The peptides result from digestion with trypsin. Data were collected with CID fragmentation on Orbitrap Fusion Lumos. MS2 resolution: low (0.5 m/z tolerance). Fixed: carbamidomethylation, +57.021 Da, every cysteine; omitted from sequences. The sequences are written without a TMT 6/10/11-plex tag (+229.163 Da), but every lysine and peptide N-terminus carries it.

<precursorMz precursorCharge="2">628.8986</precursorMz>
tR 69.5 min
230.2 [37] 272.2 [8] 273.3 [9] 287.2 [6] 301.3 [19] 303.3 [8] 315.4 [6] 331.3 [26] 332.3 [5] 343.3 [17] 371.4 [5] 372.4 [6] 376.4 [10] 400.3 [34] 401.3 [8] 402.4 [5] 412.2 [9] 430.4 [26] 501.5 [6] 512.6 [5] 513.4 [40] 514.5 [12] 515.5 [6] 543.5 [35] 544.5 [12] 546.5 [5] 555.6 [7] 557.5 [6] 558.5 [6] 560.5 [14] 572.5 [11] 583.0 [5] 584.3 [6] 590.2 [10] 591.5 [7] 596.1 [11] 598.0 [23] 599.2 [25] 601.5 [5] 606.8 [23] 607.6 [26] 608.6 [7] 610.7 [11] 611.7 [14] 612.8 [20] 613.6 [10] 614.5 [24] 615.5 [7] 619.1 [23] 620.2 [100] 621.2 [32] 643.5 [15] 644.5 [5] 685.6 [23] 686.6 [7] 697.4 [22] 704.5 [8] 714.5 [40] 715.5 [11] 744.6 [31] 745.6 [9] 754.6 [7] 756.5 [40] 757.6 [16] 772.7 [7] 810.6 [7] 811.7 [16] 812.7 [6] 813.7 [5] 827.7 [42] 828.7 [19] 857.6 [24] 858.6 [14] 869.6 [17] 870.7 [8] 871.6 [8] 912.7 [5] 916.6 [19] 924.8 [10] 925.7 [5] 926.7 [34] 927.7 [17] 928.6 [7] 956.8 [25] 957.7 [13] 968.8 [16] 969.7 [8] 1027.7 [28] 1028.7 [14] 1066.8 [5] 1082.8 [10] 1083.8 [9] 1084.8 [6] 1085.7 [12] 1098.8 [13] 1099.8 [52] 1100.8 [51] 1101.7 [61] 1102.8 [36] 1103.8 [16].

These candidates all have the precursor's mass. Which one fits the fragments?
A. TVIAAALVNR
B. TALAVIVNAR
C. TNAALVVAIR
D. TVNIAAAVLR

Option A. The counts of b and y ions that match are 15 for A, 8 for B, 7 for C and 8 for D.

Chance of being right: 0.99
Fragment annotation: [(620.2, "p-H2O++"), (827.7, "y8+"), (714.5, "y7+"), (756.5, "b6+"), (543.5, "b3+"), (926.7, "y9+"), (430.4, "b2+"), (331.3, "b1+"), (614.5, "b4+"), (685.6, "b5+"), (828.7, "y8+ iso1"), (927.7, "y9+ iso1"), (869.6, "b7+"), (757.6, "b6+ iso1"), (968.8, "b8+"), (643.5, "y6+"), (544.5, "b3+ iso1"), (572.5, "y5+"), (715.5, "y7+ iso1"), (1082.8, "b9+"), (1083.8, "b9+ iso1"), (870.7, "b7+ iso1"), (303.3, "a1+"), (969.7, "b8+ iso1"), (272.2, "y2-NH3+"), (686.6, "b5+ iso1"), (810.6, "y8-NH3+"), (615.5, "b4+ iso1"), (501.5, "y4+"), (371.4, "y3-NH3+"), (644.5, "y6+ iso1")]